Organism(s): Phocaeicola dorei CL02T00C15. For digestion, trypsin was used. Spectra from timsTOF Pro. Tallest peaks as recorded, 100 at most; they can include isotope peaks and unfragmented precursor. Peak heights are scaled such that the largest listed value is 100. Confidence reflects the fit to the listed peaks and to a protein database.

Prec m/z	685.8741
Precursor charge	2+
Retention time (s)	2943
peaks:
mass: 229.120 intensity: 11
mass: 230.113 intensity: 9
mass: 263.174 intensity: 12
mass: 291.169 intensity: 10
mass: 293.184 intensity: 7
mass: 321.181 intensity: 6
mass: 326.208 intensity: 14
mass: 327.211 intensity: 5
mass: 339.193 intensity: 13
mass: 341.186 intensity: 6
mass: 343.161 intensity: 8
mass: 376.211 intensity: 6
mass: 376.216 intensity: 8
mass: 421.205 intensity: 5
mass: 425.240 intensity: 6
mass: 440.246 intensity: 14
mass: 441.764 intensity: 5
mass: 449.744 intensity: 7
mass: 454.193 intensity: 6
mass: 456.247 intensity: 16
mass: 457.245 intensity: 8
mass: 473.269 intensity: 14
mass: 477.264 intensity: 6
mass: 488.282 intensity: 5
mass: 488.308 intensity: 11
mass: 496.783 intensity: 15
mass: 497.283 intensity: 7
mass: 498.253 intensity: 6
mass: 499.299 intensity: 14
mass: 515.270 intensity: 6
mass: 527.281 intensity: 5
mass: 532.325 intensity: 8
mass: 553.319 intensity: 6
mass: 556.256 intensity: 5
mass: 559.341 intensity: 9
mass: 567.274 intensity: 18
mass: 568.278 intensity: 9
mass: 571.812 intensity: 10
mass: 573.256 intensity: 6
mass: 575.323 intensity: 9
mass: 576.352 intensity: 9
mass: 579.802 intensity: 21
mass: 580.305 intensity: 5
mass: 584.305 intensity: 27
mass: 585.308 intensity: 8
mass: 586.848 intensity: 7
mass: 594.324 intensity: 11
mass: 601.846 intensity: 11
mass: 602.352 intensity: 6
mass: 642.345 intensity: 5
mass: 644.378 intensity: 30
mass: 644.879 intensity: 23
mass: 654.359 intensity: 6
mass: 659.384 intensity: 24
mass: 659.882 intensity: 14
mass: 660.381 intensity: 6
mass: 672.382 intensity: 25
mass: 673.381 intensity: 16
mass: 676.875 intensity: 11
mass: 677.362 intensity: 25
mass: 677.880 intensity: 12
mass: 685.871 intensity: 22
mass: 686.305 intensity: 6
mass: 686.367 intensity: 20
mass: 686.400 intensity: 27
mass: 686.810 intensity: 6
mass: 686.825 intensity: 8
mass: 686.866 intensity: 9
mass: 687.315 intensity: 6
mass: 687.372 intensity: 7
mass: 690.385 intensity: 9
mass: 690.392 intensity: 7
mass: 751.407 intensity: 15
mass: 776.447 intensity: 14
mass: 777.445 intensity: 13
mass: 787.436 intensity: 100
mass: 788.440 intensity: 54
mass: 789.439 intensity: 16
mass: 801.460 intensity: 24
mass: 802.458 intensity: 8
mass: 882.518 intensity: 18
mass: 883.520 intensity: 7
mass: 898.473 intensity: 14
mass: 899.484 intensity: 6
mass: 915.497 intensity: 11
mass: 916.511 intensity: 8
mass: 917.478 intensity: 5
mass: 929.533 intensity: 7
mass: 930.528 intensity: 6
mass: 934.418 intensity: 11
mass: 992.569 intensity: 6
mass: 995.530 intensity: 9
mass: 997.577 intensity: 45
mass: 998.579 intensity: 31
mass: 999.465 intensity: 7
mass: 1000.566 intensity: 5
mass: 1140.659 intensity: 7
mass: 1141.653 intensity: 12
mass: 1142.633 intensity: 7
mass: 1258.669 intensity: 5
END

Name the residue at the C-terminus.
K (lysine).

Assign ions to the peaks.
mz,ion
488.308,y4
559.341,y5
690.385,y6
787.436,y7
915.497,y8
515.270,y9++
1142.633,y10
571.812,y10++
229.120,b2
456.247,b4
584.305,b5
672.382,y6-H2O
898.473,y8-NH3
449.744,y8-NH3++
567.274,b5-NH3
676.875,precursor-H2O++
677.362,precursor-NH3++
685.871,precursor++
343.161,internal DLN
568.278,b5-NH3 iso1
585.308,b5 iso1
673.381,y6-H2O iso1
686.367,precursor++ iso1
788.440,y7 iso1
789.439,y7 iso2
899.484,y8-NH3 iso1

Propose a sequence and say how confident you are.
1) IDLNQPMADILK (very high, 99%)

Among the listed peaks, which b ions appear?
b2, b4 and b5.

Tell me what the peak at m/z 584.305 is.
The annotation at m/z 584.305 is b5, which stands for the first 5 residues (IDLNQ), charge 1+.

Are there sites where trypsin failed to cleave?
No missed sites.